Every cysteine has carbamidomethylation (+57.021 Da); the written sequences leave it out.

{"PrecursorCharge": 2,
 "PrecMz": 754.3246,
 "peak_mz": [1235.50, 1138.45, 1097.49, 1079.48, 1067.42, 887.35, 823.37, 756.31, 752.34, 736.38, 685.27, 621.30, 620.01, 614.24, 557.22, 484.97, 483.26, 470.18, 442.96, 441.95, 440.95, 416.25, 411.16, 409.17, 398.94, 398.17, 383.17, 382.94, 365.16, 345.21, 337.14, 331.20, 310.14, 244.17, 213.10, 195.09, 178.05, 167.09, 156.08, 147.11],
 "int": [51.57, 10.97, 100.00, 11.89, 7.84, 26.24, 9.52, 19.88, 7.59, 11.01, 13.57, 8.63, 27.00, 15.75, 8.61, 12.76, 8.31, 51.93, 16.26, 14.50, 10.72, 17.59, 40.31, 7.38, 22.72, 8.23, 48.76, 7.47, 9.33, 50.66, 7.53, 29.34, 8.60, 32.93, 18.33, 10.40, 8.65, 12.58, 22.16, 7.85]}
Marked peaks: 156.08: y1, 195.09: y2-18, 213.10: y2, 383.17: a4, 411.16: b4, 470.18: y4, 557.22: y5, 614.24: y6, 621.30: b6, 685.27: y7, 752.34: b7, 756.31: y8, 887.35: y9, 1079.48: y11-18, 1097.49: y11
Putative peptide: TDGHPIMAAGSPCGH (confidence 0.99)
Chemical formula: C61H94N20O21S2; Calculated monoisotopic mass: 1506.6344 Da; Mass error: +0.2 ppm; Matched intensity: 50%; Protein's organism: Mus musculus; Measured neutral mass: 1506.635 Da; Specificity: one end was not made by the enzyme; Order not fixed by the main ion series: T1-H4, P5-I6, P12-C13

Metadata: The material is from Mus musculus. Recorded for this sample: strain: EGFP-SSC cell line; material: spermatogonial stem cell lysate; treatment: H3S10ph peptide bait; time: 48 h differentiation co-culture; extract: biotin-streptavidin peptide pull-down, on-bead digest. The sample was digested using trypsin. Acquired on Orbitrap Fusion Lumos. Multiply charged fragments may be listed at their singly charged m/z, since the data were charge-deconvoluted.